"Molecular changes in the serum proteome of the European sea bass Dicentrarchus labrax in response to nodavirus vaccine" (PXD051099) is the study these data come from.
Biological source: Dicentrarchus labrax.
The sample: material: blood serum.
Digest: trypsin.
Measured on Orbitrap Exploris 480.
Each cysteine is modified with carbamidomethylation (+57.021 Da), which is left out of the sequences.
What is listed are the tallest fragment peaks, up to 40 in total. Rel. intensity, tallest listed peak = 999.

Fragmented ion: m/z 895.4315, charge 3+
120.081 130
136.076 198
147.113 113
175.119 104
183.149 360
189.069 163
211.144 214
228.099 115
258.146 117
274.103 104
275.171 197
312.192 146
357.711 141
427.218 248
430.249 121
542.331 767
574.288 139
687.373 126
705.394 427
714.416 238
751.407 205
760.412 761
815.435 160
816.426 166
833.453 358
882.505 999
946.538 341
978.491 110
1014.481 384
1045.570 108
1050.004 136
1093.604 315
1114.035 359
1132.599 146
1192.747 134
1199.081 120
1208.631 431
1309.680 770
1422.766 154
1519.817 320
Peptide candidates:
#1 MGVGLGAAPGPGM(ox)AFAESYPAPIETVR + a sodium ion in place of a proton (+21.982 Da) (site open) 20%
#2 MGVGLGAAP(ox)GPGMAFAESYPAPIETVR, carrying a sodium ion in place of a proton (+21.982 Da) at an undetermined site 10%
#3 MGVGLGAAPGP(ox)GMAFAESYPAPIETVR plus a sodium ion in place of a proton (+21.982 Da), site not determined 10%
Measured neutral mass: 2683.273 Da
Peak assignments (first sequence): 175.12 [y1 +R], 714.42 [y6], 357.71 [y6++], 882.51 [y8 +PA], 1045.57 [y9 +Y], 1132.60 [y10 +S], 1014.48 [y19++], 1050.00 [y20++ +A], 1114.04 [y22++ +GA], 1199.08 [y24++ +GL], 189.07 [b2 +MG], 120.08 [imm. F], 136.08 [imm. Y]